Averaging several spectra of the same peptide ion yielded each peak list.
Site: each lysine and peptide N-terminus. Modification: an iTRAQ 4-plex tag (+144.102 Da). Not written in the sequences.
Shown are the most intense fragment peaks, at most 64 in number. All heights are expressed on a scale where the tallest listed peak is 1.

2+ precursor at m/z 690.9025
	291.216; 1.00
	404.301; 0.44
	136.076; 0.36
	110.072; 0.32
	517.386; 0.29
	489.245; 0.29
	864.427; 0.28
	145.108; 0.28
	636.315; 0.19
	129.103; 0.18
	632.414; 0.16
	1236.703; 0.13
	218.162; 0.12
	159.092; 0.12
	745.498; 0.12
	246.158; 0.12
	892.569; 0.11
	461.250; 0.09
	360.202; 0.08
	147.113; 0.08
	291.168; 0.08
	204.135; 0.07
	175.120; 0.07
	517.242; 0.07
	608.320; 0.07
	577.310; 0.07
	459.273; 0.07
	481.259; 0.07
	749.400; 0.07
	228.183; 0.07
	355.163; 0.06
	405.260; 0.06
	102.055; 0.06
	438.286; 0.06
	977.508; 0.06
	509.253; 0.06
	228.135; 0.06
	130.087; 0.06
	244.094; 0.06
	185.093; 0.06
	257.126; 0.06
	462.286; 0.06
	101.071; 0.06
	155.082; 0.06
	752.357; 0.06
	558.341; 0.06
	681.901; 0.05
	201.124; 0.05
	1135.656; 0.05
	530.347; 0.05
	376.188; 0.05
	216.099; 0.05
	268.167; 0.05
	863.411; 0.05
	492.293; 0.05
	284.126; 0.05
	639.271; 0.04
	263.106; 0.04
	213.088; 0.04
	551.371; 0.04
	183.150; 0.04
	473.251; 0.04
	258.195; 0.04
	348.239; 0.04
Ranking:
1. TNEFLDILK [99%]
Theoretical neutral mass: 1379.7904 Da
Matched intensity: 57%
Cleavages seen: 8 of 8
Assignments: 102.055 immonium E; 145.108 whole tag; 216.099 int NE-CO; 218.162 a1; 244.094 int NE; 246.158 b1; 291.216 y1; 360.202 b2; 376.188 int FLD; 404.301 y2; 461.250 a3; 489.245 b3; 517.386 y3; 608.320 a4; 632.414 y4; 636.315 b4; 681.901 precursor-H2O^2; 745.498 y5; 749.400 b5; 864.427 b6; 892.569 y6; 977.508 b7; 1135.656 y8

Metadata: organism=Plasmodium falciparum. Fragmentation type: HCD.